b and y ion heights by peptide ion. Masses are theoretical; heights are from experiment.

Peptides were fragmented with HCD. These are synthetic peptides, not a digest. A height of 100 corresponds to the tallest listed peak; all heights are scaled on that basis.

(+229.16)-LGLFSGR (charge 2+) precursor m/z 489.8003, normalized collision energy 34
175.119 66 y(1)
232.140 6 y(2)
319.172 8 y(3)
343.254 37 b(1)
400.276 28 b(2)
466.241 13 y(4)
513.360 100 b(3)
579.325 11 y(5)
636.346 88 y(6)
660.428 85 b(4)
747.460 53 b(5)
804.482 49 b(6)

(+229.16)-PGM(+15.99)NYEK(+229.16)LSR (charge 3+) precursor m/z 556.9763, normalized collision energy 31
175.119 100 y(1)
366.750 86 y(4)++
531.280 14 b(3)
569.825 14 y(7)++
645.323 14 b(4)
647.847 43 b(7)++
704.389 29 b(8)++
747.905 86 b(9)++
937.429 14 b(6)

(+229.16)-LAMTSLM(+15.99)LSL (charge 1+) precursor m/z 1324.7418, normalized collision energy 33
343.254 52 b(1)
414.291 75 b(2)
545.332 57 b(3)
646.380 69 b(4)
733.412 96 b(5)
846.496 100 b(6)
993.531 53 b(7)
1106.615 19 b(8)

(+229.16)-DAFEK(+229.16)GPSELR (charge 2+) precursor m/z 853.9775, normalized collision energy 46
175.119 99 y(1)
288.203 90 y(2)
345.197 100 b(1)
416.234 57 b(2)
417.246 11 y(3)
504.278 3 y(4)
508.309 3 y(7)++
525.305 6 b(5)++
553.816 8 b(6)++
563.303 45 b(3)
601.330 20 y(5)
602.342 4 b(7)++
645.858 3 b(8)++
646.364 3 y(9)++
658.352 27 y(6)
681.883 7 y(10)++
692.345 48 b(4)
710.380 11 b(9)++
1015.610 17 y(7)
1049.603 5 b(5)
1144.652 5 y(8)
1291.721 5 y(9)
1362.758 22 y(10)

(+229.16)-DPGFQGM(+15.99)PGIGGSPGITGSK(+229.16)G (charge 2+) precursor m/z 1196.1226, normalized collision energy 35
345.197 100 b(1)
433.297 14 y(2)
442.250 2 b(2)
499.271 9 b(3)
520.329 9 y(3)
577.351 26 y(4)
646.340 19 b(4)
678.398 32 y(5)
707.399 7 y(14)++
774.398 22 b(5)
791.482 4 y(6)
809.427 3 y(16)++
831.420 24 b(6)
848.504 5 y(7)
945.557 60 y(8)
978.455 16 b(7)
1024.028 6 y(20)++
1032.589 9 y(9)
1089.610 9 y(10)
1132.529 3 b(9)
1146.632 38 y(11)
1245.614 3 b(10)
1259.716 5 y(12)
1316.737 4 y(13)
1413.790 38 y(14)
1446.688 2 b(13)
1617.847 2 y(16)

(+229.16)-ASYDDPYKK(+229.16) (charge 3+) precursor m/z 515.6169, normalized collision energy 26
252.689 4 y(2)++
334.221 4 y(3)++
376.276 15 y(1)
382.747 100 y(4)++
440.260 21 y(5)++
504.371 14 y(2)
551.303 1 b(3)
666.330 10 b(4)
667.434 3 y(3)
781.357 33 b(5)
1041.473 2 b(7)

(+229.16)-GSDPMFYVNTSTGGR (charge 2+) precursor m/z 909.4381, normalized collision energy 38
175.119 12 y(1)
232.140 2 y(2)
287.192 7 b(1)
289.162 4 y(3)
374.224 9 b(2)
390.210 4 y(4)
477.242 5 y(5)
489.251 100 b(3)
578.289 4 y(6)
586.303 4 b(4)
692.332 5 y(7)
717.344 14 b(5)
791.401 4 y(8)
864.412 14 b(6)
954.464 5 y(9)
1027.476 9 b(7)
1101.532 4 y(10)
1126.544 2 b(8)
1232.573 3 y(11)
1240.587 2 b(9)
1329.626 41 y(12)

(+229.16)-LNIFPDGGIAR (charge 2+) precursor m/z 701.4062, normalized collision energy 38
175.119 32 y(1)
246.156 4 y(2)
343.254 26 b(1)
359.240 1 y(3)
416.262 2 y(4)
457.297 34 b(2)
473.283 100 y(5)
570.381 23 b(3)
588.310 2 y(6)
685.363 12 y(7)
717.450 22 b(4)
832.431 8 y(8)
929.529 12 b(6)
945.515 3 y(9)
986.551 1 b(7)
1043.572 7 b(8)
1059.558 10 y(10)
1156.656 2 b(9)
1227.693 3 b(10)

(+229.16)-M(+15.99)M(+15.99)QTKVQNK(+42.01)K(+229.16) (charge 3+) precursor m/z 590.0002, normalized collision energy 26
330.716 13 y(3)++
376.276 59 y(1)
394.745 39 y(4)++
441.225 81 b(5)++
490.759 100 b(6)++
546.381 37 y(2)
554.788 54 b(7)++
611.810 22 b(8)++
660.424 95 y(3)
696.862 24 b(9)++
788.483 78 y(4)
887.551 40 y(5)
980.511 18 b(6)

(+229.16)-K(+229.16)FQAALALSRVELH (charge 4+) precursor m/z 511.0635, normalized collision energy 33
156.077 67 y(1)
269.161 11 y(2)
431.781 7 b(3)++
467.300 7 b(4)++
502.818 22 b(5)++
515.661 7 b(10)+++
559.360 15 b(6)++
591.698 100 b(12)+++
594.879 15 b(7)++
629.392 56 b(13)+++